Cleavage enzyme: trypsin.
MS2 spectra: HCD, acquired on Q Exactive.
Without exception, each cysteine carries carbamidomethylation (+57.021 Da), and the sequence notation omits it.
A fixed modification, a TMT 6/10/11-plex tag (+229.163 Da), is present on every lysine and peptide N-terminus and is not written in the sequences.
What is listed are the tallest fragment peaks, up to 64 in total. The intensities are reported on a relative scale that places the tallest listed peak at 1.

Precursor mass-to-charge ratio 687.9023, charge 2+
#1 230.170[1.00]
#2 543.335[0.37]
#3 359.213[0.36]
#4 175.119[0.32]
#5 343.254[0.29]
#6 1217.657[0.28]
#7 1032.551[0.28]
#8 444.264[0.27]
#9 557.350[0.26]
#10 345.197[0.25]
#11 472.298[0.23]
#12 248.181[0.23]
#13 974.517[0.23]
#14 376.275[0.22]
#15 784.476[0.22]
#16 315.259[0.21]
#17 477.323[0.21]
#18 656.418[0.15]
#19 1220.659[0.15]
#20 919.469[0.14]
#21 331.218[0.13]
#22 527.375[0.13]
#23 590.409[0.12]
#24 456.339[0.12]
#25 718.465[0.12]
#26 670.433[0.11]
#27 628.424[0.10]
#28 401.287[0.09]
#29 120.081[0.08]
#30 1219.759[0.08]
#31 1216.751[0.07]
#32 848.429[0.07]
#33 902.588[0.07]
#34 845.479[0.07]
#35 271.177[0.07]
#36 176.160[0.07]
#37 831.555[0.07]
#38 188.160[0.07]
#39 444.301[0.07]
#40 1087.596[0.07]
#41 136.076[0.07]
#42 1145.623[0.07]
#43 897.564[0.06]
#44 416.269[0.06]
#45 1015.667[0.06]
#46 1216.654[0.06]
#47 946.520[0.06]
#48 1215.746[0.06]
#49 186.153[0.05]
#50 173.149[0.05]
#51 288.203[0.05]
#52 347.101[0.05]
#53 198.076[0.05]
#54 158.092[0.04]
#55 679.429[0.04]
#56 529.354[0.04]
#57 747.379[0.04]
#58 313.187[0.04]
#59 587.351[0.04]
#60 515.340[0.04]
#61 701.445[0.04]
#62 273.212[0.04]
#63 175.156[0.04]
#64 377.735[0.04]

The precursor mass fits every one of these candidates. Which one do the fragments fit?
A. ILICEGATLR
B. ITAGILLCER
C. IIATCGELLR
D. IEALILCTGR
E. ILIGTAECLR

C.

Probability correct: 99%
Peaks accounted for: {"y1": 175.119, "y2": 288.203, "y3": 401.287, "y5": 587.351, "y6": 747.379, "y7": 848.429, "y8": 919.469, "y9": 1032.551, "b1": 343.254, "b2": 456.339, "b3": 527.375, "b4": 628.424, "b6": 845.479, "b7": 974.517, "b8": 1087.596, "y1-NH3": 158.092, "y2-NH3": 271.177, "a1": 315.259, "a7": 946.520, "internal-CGE": 347.101, "cleaved tag": 230.170}